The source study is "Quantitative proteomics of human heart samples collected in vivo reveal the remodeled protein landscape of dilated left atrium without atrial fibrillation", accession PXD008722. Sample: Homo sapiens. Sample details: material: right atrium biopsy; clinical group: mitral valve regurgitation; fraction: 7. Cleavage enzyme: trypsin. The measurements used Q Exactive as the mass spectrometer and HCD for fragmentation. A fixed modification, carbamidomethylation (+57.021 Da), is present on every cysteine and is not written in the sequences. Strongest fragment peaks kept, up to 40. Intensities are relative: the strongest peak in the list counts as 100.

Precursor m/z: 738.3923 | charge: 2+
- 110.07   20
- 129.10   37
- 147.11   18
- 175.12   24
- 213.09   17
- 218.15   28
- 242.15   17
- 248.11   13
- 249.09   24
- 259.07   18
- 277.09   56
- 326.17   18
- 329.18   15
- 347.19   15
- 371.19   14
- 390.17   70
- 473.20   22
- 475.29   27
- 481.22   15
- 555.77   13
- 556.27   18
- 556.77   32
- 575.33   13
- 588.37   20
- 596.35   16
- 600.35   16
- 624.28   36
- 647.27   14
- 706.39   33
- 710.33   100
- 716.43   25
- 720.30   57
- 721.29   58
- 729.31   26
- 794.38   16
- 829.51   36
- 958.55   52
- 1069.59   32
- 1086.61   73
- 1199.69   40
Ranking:
#1 M(ox)ELQEIQLKEAK (50%)
#2 M(ox)EIQEIQLKEAK (50%)
Observed mass: 1474.770 Da
Peak identities (top candidate):
- 110.07   20 [unassigned]
- 129.10   37 [y1-18]
- 147.11   18 [y1]
- 175.12   24 [unassigned]
- 213.09   17 [b2-64]
- 218.15   28 [y2]
- 242.15   17 [LQ internal]
- 248.11   13 [unassigned]
- 249.09   24 [a2]
- 259.07   18 [b2-18]
- 277.09   56 [b2]
- 326.17   18 [b3-64]
- 329.18   15 [y3-18]
- 347.19   15 [y3]
- 371.19   14 [ELQ internal]
- 390.17   70 [b3]
- 473.20   22 [unassigned]
- 475.29   27 [y4]
- 481.22   15 [unassigned]
- 555.77   13 [unassigned]
- 556.27   18 [unassigned]
- 556.77   32 [unassigned]
- 575.33   13 [unassigned]
- 588.37   20 [y5]
- 596.35   16 [unassigned]
- 600.35   16 [y10^2+]
- 624.28   36 [unassigned]
- 647.27   14 [b5]
- 706.39   33 [precursor-64^2+]
- 710.33   100 [unassigned]
- 716.43   25 [y6]
- 720.30   57 [unassigned]
- 721.29   58 [unassigned]
- 729.31   26 [unassigned]
- 794.38   16 [unassigned]
- 829.51   36 [y7]
- 958.55   52 [y8]
- 1069.59   32 [y9-17]
- 1086.61   73 [y9]
- 1199.69   40 [y10]